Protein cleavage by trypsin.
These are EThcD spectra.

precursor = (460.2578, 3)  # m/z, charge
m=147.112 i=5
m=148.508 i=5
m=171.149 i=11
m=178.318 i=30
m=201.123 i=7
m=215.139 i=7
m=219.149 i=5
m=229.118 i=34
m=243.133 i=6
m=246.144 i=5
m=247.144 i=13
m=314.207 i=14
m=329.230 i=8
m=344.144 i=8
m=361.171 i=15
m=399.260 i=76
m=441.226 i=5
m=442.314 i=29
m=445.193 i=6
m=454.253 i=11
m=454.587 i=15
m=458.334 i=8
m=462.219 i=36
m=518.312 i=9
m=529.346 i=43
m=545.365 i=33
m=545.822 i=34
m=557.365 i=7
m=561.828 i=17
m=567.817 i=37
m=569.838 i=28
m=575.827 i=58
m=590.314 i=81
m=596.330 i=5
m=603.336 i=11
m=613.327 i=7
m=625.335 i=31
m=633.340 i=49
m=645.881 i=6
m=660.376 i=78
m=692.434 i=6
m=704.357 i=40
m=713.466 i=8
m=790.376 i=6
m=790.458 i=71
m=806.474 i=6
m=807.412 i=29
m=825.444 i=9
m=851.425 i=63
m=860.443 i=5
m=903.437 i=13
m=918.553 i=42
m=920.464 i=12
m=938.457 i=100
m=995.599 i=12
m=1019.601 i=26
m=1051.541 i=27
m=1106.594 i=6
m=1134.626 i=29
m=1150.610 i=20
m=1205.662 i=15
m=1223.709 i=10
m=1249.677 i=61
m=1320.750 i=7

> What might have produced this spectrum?
IDDTKNFSLVVK
P(correct): 99%

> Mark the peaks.
147.112 y1, 458.334 y4, 545.365 y5, 692.434 y6, 806.474 y7, 518.312 y9(2+), 575.827 y10(2+), 633.340 y11(2+), 329.230 z3, 442.314 z4, 529.346 z5, 790.458 z7, 918.553 z8, 1019.601 z9, 1134.626 z10, 567.817 z10(2+), 229.118 b2, 344.144 b3, 445.193 b4, 246.144 c2, 361.171 c3, 462.219 c4, 590.314 c5, 704.357 c6, 851.425 c7, 938.457 c8, 1051.541 c9, 1150.610 c10, 1249.677 c11, 201.123 a2, 454.253 prec-18(3+), 399.260 internal SLVV, 454.587 prec-18(3+)+i